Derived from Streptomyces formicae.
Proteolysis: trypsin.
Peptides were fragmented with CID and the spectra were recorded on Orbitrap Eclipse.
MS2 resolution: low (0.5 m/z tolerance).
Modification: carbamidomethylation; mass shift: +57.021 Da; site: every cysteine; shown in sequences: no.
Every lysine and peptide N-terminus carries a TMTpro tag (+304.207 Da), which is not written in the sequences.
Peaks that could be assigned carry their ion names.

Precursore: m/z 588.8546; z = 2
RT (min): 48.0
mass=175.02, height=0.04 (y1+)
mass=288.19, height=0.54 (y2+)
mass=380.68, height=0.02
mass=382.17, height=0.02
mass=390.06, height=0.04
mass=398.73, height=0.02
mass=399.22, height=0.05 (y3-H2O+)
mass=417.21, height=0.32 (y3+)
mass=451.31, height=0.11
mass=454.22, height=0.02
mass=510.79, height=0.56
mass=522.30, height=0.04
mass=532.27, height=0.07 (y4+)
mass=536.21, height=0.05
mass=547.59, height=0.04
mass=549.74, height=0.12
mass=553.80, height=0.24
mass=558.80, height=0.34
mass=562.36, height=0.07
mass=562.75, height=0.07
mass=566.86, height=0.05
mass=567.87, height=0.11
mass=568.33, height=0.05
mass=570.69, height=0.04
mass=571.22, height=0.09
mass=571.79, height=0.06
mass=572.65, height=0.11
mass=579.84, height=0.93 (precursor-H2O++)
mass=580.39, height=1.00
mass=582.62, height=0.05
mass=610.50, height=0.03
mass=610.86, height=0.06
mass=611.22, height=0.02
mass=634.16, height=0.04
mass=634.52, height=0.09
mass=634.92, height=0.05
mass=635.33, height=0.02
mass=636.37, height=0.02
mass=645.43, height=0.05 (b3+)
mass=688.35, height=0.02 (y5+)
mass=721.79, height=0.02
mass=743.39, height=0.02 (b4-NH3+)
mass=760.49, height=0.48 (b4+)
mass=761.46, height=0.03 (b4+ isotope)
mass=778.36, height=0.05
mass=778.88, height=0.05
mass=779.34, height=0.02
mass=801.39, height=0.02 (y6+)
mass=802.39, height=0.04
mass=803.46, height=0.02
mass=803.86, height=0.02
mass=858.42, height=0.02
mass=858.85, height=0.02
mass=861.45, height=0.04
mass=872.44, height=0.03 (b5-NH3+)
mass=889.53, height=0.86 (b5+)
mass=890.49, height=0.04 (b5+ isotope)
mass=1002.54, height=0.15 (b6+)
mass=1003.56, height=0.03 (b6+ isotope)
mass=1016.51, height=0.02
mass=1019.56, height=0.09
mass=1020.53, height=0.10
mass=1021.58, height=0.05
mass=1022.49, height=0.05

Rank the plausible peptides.
ALRDELR (0.99)

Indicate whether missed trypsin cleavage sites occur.
It contains 1, located after R3.

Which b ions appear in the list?
b3, b4, b5 and b6.